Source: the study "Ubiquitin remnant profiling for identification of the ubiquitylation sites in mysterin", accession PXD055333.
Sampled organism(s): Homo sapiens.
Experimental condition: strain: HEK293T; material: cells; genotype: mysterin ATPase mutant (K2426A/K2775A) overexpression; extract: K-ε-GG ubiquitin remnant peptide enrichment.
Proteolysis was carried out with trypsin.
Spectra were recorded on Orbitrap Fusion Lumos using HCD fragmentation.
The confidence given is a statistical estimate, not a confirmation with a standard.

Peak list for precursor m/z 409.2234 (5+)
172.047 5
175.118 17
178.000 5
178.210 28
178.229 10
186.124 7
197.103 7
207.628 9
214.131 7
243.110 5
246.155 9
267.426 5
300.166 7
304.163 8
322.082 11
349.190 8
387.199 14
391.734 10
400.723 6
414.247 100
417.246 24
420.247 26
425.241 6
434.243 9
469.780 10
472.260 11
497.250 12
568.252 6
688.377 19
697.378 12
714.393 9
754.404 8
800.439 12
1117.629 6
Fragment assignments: 414.25: y4, 175.12: y1, 387.20: int SGK[GG], 800.44: y7, 697.38: b6, 207.63: y4++, 434.24: b8++, 246.16: y2, 754.40: b7, 349.19: b6++, 300.17: y3-NH3, 214.13: b2, 197.10: b2-NH3, 425.24: b8-H2O++, 400.72: y7++
Assignment: GRPSGK[GG]GIVEFSGK[GG]PAAR
Certainty: unlikely
Observed mass: 2041.081 Da